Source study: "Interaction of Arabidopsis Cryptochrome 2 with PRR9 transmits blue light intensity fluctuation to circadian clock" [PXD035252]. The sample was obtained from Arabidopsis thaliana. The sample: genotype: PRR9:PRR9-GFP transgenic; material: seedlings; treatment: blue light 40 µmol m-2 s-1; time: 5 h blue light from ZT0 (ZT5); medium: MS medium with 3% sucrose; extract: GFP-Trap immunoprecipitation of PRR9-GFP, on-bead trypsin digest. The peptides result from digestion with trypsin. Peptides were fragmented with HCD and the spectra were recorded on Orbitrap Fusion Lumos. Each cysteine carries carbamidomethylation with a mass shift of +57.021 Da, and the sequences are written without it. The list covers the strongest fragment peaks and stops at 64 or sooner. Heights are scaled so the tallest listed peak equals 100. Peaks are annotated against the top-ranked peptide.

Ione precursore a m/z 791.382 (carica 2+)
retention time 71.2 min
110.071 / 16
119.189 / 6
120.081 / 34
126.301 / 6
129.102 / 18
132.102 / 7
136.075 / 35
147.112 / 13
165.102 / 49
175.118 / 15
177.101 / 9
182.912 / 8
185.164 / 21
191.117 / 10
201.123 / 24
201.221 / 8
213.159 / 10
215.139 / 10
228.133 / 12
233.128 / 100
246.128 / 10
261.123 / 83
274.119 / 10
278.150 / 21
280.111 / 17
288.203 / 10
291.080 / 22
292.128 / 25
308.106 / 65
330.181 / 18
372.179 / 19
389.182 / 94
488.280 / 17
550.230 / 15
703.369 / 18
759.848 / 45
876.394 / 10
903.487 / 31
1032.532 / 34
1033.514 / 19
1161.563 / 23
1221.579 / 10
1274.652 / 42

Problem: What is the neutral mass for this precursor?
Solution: 1580.749 Da; that is (m/z − 1.00728) times 2.

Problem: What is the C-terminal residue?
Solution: The residue is lysine (K).

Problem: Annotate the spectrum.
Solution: 147.112: y1 +K, 488.280: y4 +NQV, 703.369: y6 +SQ, 903.487: y8 +IS, 1032.532: y9 +E, 1161.563: y10 +E, 1274.652: y11 +L, 308.106: b2 +FC, 550.230: b4 +LE, 129.102: y1-H2O, 280.111: a2, 120.081: immonium F

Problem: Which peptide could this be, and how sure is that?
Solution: FCLEEISSQNQVK [99%]

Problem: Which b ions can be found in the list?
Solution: b2 and b4.

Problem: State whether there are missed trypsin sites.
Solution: There are none.

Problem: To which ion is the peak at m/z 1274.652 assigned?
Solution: mz=1274.652; ion=y11; description=the last 11 residues (LEEISSQNQVK), charge 1+

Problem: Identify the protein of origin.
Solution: PUA domain-containing protein (AN1_LOCUS987, A0A654E944), residues 5 to 17 (shared; other genes: 1).